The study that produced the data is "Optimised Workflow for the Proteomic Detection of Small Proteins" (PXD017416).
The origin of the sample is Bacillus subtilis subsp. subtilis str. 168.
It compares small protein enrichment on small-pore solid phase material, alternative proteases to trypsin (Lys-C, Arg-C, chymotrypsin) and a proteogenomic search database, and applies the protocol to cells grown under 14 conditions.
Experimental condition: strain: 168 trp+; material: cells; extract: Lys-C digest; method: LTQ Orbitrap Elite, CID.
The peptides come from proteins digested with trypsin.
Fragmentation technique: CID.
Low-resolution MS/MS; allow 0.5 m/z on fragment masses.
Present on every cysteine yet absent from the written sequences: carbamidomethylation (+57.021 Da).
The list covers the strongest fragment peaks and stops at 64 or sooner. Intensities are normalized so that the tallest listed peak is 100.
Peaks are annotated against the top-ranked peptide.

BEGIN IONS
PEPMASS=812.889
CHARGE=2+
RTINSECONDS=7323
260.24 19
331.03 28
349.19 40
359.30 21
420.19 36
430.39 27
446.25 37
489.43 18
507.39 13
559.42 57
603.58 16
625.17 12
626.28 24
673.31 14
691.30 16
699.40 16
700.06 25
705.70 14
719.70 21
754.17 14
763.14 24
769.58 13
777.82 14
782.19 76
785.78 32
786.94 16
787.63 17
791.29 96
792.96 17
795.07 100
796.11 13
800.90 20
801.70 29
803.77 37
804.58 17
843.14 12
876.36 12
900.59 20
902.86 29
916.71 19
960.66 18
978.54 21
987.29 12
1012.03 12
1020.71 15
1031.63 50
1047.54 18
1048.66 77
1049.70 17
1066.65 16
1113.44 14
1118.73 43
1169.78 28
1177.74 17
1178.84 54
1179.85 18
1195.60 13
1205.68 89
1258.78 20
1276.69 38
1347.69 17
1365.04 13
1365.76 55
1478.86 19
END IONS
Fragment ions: 260.24 [y2] | 349.19 [b3] | 359.30 [y3] | 420.19 [b4] | 430.39 [y4] | 507.39 [b5] | 559.42 [y5] | 603.58 [y11 2+] | 691.30 [b7-H2O] | 763.14 [y14 2+] | 787.63 [y7] | 803.77 [precursor-H2O 2+] | 916.71 [y8] | 1031.63 [y9] | 1066.65 [b10] | 1118.73 [y10] | 1195.60 [b11] | 1205.68 [y11] | 1276.69 [y12] | 1347.69 [b13-H2O] | 1365.76 [b13] | 1478.86 [b14]
Potential peptides: {"(+43.01)-GTFASSDEDIEAVLK": "highly likely"}
Chemical formula: C69H109N17O28
Explained intensity: 38%
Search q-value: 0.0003
Source protein: Carbamoyl phosphate synthase pyrimidine-specific small chain (pyrAA, P25993)
Protein positions: 128-142